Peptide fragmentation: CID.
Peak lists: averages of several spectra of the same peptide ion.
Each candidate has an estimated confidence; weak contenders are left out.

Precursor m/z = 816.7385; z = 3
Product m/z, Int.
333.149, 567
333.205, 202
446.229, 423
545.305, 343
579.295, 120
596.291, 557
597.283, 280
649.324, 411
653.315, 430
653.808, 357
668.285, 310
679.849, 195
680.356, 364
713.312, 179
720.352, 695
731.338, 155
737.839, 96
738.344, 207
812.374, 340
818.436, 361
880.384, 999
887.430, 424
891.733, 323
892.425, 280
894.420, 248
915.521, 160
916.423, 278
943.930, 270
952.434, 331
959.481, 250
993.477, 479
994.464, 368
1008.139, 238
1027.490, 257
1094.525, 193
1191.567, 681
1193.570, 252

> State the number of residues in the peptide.
24 amino acid residues.

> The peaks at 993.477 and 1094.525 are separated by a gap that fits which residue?
The step is 101.048; threonine (T) has residue mass 101.048 and matches it.

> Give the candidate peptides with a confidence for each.
AFNLVDGGLAANNPTLC[+57.0215]AMGQVSK - very high

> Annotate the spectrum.
- 333.15: b3
- 333.21: y3
- 446.23: b4
- 545.31: b5
- 596.29: y11^2
- 649.32: y6
- 653.32: y12^2
- 653.81: y12^2+i
- 720.35: y7
- 880.38: y8
- 887.43: b9
- 943.93: y19-NH3^2
- 952.43: y19^2
- 993.48: y9
- 994.46: y9+i
- 1094.53: y10
- 1191.57: y11

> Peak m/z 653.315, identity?
m/z 653.315 is y12^2: the last 12 residues (NPTLCAMGQVSK), charge 2+.

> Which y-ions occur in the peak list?
y3, y6, y7, y8, y9, y10, y11, y12 and y19.